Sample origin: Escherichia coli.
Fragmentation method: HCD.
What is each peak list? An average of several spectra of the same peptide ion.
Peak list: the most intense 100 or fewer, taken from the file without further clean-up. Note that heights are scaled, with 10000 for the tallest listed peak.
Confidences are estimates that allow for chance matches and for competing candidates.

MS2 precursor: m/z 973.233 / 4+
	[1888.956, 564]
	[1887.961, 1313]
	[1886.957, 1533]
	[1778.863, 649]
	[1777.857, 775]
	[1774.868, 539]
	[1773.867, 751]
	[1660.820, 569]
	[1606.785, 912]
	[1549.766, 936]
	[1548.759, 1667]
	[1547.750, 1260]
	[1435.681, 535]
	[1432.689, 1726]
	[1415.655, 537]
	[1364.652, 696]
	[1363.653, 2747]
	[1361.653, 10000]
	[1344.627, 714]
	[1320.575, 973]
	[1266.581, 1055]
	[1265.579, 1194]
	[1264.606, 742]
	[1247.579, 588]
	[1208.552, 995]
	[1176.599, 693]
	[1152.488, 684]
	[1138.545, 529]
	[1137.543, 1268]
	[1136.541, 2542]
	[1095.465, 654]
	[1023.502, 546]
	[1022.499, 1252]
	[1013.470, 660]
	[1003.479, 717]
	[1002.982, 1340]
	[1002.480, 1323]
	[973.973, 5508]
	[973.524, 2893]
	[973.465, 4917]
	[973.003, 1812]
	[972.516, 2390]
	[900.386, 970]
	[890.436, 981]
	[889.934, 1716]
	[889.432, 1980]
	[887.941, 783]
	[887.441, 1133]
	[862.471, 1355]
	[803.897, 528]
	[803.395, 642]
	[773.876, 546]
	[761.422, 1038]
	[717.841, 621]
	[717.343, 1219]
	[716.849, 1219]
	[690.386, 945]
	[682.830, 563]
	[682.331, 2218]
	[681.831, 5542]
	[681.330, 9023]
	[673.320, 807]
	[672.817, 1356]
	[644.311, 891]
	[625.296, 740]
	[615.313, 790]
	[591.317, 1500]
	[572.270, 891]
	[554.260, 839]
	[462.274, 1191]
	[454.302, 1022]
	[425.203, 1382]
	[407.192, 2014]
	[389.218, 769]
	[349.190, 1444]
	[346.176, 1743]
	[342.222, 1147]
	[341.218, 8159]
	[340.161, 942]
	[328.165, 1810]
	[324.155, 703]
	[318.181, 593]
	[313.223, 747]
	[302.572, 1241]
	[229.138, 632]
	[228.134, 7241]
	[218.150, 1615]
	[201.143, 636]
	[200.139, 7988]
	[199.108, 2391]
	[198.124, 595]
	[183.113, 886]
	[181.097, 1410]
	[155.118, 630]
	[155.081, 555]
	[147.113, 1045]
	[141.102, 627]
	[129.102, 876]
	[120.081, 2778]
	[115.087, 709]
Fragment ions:
y1 147.113
y2 218.150
y3 349.190
y4 462.274
y5 591.317
y6 690.386
y7 761.422
y8 862.471
y9 1022.499
y10 1136.541
y11 1264.606
y12 1361.653
y12 2+ 681.330
y13 1432.689
y13 2+ 716.849
y16 1777.857
y16 2+ 889.432
y18 2+ 1002.480
b2 228.134
b3 341.218
b4 454.302
b11 1176.599
b15 1548.759
b16 2+ 803.395
b18 1773.867
b18 2+ 887.441
b19 1886.957
y1-H2O 129.102
y11-NH3 1247.579
y12-NH3 1344.627
y12-NH3 2+ 672.817
y13-NH3 1415.655
a2 200.139
a3 313.223
int(GP) 155.081
int(PT-H2O) 181.097
int(PT) 199.108
int(PEP) 324.155
int(PTF-H2O) 328.165
int(PQN) 340.161
int(PTF) 346.176
int(PEPT) 425.203
int(PEPTF) 572.270
F immonium 120.081
a2 M+1 201.143
b2 M+1 229.138
b3 M+1 342.222
y12-NH3 2+ M+1 673.320
y12 2+ M+1 681.831
y12 2+ M+2 682.331
y12 2+ M+3 682.830
y13 2+ M+1 717.343
y13 2+ M+2 717.841
b16 2+ M+1 803.897
b18 2+ M+1 887.941
y16 2+ M+1 889.934
y16 2+ M+2 890.436
y18 2+ M+1 1002.982
y18 2+ M+2 1003.479
y9 M+1 1023.502
y10 M+1 1137.543
y10 M+2 1138.545
b15 M+1 1549.766
b18 M+1 1774.868
y16 M+1 1778.863
b19 M+1 1887.961
b19 M+2 1888.956
Possible peptides:
1) NLIIADNVHGESGLDGPALPEPTFAPQNC[Carbamidomethyl]TAVELMAK, 99%
Formula: C169H269N45O56S2
Monoisotopic mass: 3888.9026 Da
Share of listed intensity explained: 73%
Order taken from the database: N1-L2, A5-E11, S12-D15, P17-A18, P20-E21, P22-F24